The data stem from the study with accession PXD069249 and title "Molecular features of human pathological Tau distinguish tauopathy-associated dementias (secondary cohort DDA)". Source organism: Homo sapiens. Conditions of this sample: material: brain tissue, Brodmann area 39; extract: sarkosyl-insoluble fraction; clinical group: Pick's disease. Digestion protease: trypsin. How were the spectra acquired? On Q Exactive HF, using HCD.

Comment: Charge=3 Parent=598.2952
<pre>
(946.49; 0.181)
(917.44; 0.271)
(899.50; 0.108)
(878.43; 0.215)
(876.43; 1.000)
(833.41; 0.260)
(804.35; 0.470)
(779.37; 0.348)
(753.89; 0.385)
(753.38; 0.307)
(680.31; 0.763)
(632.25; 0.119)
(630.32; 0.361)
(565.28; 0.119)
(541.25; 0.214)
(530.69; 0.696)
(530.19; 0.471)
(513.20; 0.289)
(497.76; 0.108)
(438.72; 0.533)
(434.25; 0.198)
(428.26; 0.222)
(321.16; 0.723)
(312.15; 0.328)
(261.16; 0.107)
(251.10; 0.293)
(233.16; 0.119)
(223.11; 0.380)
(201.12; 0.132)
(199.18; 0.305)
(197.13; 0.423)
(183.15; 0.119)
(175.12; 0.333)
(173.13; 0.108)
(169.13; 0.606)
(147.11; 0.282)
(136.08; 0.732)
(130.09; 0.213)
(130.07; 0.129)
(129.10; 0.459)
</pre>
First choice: YKYGYEIPVDMLC[Propionamide]K [high]
Chemical formula: C83H125N17O23S2
Monoisotopic mass: 1791.8576 Da
Precursor mass error: +3.5 ppm
Bonds covered: 8 of 13
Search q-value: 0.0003
Source protein: Proteasome subunit alpha type-6 (PSMA6, P60900)
Residues: 103-116
Neutral mass: 1791.864 Da
Labelled peaks: y7 876.43, y5 680.31, imm. Y 136.08, y2 321.16, PV-28 internal 169.13, y7^2 438.72, b6 804.35, y1-18 129.10, PV internal 197.13, y6 779.37, PVD internal 312.15, YGYE internal 513.20, y1 147.11, b7 917.44, y1-17 130.09, y3 434.25, y4 565.28